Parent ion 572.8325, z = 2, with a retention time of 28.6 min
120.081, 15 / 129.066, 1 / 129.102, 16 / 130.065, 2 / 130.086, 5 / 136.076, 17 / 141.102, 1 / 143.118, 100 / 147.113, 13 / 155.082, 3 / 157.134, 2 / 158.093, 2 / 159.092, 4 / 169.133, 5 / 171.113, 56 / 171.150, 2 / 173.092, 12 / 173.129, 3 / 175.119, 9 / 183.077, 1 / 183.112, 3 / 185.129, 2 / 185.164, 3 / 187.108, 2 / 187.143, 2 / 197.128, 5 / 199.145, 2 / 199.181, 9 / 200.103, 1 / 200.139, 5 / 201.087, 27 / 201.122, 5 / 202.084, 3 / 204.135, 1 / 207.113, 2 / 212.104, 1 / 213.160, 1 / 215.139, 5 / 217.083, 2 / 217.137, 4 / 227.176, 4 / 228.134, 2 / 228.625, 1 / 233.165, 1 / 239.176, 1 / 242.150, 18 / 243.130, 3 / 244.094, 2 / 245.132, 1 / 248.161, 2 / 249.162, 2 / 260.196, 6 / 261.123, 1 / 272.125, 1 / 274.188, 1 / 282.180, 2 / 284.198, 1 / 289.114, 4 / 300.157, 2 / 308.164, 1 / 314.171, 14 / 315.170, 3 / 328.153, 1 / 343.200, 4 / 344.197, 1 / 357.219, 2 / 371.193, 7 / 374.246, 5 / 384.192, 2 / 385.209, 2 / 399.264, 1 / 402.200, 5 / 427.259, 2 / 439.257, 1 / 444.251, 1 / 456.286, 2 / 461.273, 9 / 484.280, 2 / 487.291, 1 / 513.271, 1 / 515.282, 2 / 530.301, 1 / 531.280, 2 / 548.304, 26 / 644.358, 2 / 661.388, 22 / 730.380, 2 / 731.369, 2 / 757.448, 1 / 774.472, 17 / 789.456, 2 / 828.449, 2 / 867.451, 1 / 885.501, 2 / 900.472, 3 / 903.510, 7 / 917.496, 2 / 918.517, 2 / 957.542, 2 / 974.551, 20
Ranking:
* AVAELISSNLK	0.99
Modified residues: none
Error: +0.4 ppm
Explained intensity: 73%
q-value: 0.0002
Neutral mass: 1143.650 Da
Assigned peaks: 143.118 [a2] | 171.113 [b2] | 201.087 [int AE] | 548.304 [y5] | 661.388 [y6] | 974.551 [y9] | 242.150 [b3] | 774.472 [y7] | 129.102 [y1-H2O] | 314.171 [int AEL] | 147.113 [y1] | 173.092 [int AE-CO] | 199.181 [int LI-CO] | 461.273 [y4] | 903.510 [y8] | 371.193 [b4] | 260.196 [y2] | 130.086 [y1-NH3] | 402.200 [int ISSN] | 201.122 [int IS] | 200.139 [int NL-CO] | 227.176 [int LI] | 343.200 [a4] | 289.114 [int SSN] | 202.084 [int SN] | 183.112 [int IS-H2O] | 173.129 [int IS-CO] | 885.501 [y8-H2O] | 531.280 [y5-NH3] | 300.157 [int VAE] | 228.134 [int NL] | 484.280 [b5] | 644.358 [y6-NH3] | 757.448 [y7-NH3] | 867.451 [b9-H2O] | 183.077 [int AE-H2O]

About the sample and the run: Digestion enzyme: trypsin. The peptide ions were fragmented by HCD; the mass spectrometer was Q Exactive HF.